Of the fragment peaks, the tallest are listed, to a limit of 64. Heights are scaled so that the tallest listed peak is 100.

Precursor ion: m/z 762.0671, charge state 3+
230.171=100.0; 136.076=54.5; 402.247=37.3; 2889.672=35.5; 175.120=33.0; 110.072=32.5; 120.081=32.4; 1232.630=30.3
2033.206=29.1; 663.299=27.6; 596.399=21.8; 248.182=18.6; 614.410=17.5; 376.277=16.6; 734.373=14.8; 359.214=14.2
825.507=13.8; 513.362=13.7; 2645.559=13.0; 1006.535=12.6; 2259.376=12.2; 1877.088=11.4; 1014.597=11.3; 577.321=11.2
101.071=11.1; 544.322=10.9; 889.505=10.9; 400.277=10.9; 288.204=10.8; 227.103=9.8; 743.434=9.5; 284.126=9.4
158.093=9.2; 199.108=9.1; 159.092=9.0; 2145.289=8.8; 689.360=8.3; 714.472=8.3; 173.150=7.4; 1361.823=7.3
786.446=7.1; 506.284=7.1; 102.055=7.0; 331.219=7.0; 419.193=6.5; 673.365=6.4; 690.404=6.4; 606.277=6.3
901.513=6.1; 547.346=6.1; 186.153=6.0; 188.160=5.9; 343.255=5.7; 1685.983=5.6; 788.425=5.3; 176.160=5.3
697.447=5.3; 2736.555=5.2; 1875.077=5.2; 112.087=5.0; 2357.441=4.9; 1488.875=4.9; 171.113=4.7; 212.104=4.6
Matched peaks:
101.071 → immonium Q
102.055 → immonium E
112.087 → immonium R-NH3
136.076 → immonium Y
158.093 → y1-NH3+
175.120 → y1+
230.171 → tag ion
284.126 → internal PEG
343.255 → b1+
400.277 → b2+
513.362 → b3+
544.322 → y5+
596.399 → b4-H2O+
614.410 → b4+
673.365 → y6+
697.447 → b5-CH4SO+
743.434 → b5-H2O+
786.446 → y7+
825.507 → b6-CH4SO+
889.505 → b6+
1006.535 → y9+
1232.630 → y11+
Best match: [TMT6plex]-LGLTM[Oxidation]QYPEGYLEALANR
Est. probability: 99%
Not ruled out: none
Molecular formula: C99[13C]4H163N24[15N]O31S
Mass error: +1.0 ppm
Intensity explained: 45%
Backbone bonds with an ion: 11 of 17
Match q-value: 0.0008
Protein match: E3 ubiquitin-protein ligase UHRF1 (UHRF1, Q96T88)
Order not fixed by the main ion series: M5-Q6, P8-E9, G10-Y11, A14-N17

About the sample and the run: The sample comes from Homo sapiens. Sample details: strain: iPSC line with NKX2-1 GFP and SFTPC tdTomato reporters; material: iPSC-derived alveolar epithelial type 2 cells; genotype: doxycycline-inducible KRAS G12D in AAVS1; extract: whole proteome; tmt mix: doxycycline vs vehicle. Digest: trypsin. Instrument of acquisition: Q Exactive HF-X. Multiply charged fragments may be listed at their singly charged m/z, since the data were charge-deconvoluted.